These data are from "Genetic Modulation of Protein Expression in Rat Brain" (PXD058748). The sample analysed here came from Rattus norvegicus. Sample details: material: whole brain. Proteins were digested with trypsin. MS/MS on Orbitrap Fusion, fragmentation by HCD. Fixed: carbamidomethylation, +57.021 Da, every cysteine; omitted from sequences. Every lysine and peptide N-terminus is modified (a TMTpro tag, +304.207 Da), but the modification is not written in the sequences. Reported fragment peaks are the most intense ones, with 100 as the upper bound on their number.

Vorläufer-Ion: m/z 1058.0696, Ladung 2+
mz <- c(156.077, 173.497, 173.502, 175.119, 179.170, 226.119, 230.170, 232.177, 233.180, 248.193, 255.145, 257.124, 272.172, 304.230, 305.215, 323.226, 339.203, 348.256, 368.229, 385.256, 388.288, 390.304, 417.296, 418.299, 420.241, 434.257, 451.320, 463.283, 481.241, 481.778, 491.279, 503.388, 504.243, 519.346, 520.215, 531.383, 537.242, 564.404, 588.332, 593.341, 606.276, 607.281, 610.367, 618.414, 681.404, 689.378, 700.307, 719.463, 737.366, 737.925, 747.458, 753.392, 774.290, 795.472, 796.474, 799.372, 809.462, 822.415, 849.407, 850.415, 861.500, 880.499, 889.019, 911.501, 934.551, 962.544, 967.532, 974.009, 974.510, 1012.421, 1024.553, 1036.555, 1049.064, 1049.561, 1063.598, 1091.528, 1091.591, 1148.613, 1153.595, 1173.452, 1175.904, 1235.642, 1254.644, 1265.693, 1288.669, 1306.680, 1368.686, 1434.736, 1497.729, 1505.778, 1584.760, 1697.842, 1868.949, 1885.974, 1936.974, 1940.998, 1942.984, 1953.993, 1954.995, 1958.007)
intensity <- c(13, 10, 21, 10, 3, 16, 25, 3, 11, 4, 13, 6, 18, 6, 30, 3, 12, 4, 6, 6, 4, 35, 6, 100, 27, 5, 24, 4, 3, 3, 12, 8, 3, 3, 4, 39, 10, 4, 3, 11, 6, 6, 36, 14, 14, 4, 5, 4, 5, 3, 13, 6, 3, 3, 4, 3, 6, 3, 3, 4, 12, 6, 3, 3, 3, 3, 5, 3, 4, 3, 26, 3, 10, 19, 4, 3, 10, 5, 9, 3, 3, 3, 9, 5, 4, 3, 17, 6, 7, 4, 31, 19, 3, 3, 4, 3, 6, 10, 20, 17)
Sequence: LISENTEGSAQAPQLPR (very strong)
Chemical formula: C84[13C]7H152N24[15N]2O31 | Theoretical neutral mass: 2114.1292 Da | Intensity explained: 61% | Backbone bonds with an ion: 15 of 16 | Measured neutral mass: 2114.125 Da | Stretches of unproven order: P13-Q14
Assignments:
418.299,b(1)
531.383,b(2)
610.367,y(5)
390.304,a(1)
1584.760,y(15)
305.215,intact tag
1024.553,y(10)
1697.842,y(16)
1049.561,precursor-NH3^2
272.172,y(2)
1368.686,y(13)
226.119,internal PQ
618.414,b(3)
681.404,y(6)
255.145,y(2)-NH3
747.458,b(4)
861.500,b(5)
339.203,internal PQL
593.341,y(5)-NH3
1091.591,b(7)
175.119,y(1)
1049.064,precursor-H2O^2
1254.644,y(12)
1153.595,y(11)
503.388,a(2)
1497.729,y(14)
1434.736,b(11)
880.499,y(8)
368.229,y(3)-NH3
809.462,y(7)
385.256,y(3)
967.532,y(9)
1148.613,b(8)
1505.778,b(12)
1063.598,a(7)
719.463,a(4)
1288.669,b(10)-H2O
1235.642,b(9)
962.544,b(6)
934.551,a(6)
1306.680,b(10)